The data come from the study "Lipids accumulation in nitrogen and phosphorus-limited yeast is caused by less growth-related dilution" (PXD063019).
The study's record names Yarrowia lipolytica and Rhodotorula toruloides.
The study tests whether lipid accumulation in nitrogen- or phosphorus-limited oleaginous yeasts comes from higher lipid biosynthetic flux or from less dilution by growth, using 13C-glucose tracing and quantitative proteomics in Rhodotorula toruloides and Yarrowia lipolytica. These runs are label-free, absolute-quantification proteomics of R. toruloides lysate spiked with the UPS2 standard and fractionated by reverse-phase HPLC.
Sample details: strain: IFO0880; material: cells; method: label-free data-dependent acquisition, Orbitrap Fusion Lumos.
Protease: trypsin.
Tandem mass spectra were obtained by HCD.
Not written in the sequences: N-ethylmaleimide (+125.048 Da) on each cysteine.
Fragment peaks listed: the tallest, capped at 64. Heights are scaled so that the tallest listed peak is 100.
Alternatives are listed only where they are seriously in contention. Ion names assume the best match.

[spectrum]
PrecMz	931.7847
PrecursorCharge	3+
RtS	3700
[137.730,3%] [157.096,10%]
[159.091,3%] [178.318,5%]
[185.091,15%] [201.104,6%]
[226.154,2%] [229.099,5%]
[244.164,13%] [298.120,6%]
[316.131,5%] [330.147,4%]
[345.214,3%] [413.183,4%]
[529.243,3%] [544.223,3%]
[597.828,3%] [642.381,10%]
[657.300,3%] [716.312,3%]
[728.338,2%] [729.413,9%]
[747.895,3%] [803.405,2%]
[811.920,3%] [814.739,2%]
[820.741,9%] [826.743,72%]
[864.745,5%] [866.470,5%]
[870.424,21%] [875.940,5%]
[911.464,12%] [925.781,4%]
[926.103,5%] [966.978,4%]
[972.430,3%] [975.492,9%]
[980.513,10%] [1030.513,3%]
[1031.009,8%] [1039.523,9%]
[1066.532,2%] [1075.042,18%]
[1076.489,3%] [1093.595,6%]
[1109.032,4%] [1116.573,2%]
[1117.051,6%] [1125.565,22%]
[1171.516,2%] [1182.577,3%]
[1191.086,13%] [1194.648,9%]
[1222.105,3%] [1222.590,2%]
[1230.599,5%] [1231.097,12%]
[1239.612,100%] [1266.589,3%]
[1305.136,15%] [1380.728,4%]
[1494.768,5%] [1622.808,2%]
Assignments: 244.164 (y2+ +PK); 345.214 (y3+ +T); 642.381 (y6+ +PLS); 729.413 (y7+ +S); 866.470 (y8+ +H); 980.513 (y9+ +N); 1093.595 (y10+ +L); 1194.648 (y11+ +T); 597.828 (y11++); 1380.728 (y12+ +W); 1494.768 (y13+ +N); 747.895 (y13++); 1622.808 (y14+ +Q); 811.920 (y14++); 875.940 (y15++ +Q); 911.464 (y16++ +A); 975.492 (y17++ +Q); 1039.523 (y18++ +Q); 1075.042 (y19++ +A); 1125.565 (y20++ +T); 1191.086 (y21++ +M); 1239.612 (y22++ +P); 826.743 (y22+++); 1305.136 (y23++ +M); 870.424 (y23+++); 185.091 (b2+ +SP); 316.131 (b3+ +M); 413.183 (b4+ +P); 544.223 (b5+ +M); 716.312 (b7+ +TA); 972.430 (b9+ +QQ); 1171.516 (b11+ +AQ); 1076.489 (b19++); 226.154 (y2-H2O+); 803.405 (y14-NH3++); 966.978 (y17-NH3++); 1030.513 (y18-H2O++); 1031.009 (y18-NH3++); 1066.532 (y19-NH3++); 1116.573 (y20-H2O++); 1117.051 (y20-NH3++); 1182.577 (y21-NH3++); 1230.599 (y22-H2O++); 1231.097 (y22-NH3++); 298.120 (b3-H2O+); 1266.589 (b23-H2O++); 157.096 (a2+); 925.781 (prec-H2O+++); 926.103 (prec-NH3+++); 201.104 (internal-PM-CO); 229.099 (internal-PM); 330.147 (internal-PMT); 529.243 (internal-PMTAQ); 657.300 (internal-PMTAQQ); 159.091 (W immonium)
Ranked matches: {"SPMPMTAQQAQQNWTLNHSPLSTPK": 0.99}
Calculated monoisotopic mass: 2792.3374 Da
Precursor error: -1.8 ppm
Intensity explained: 94%
Cleavages seen: 20 of 24
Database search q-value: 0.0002
Order not shown by the fragments: S1-P2, P20-S22, P24-K25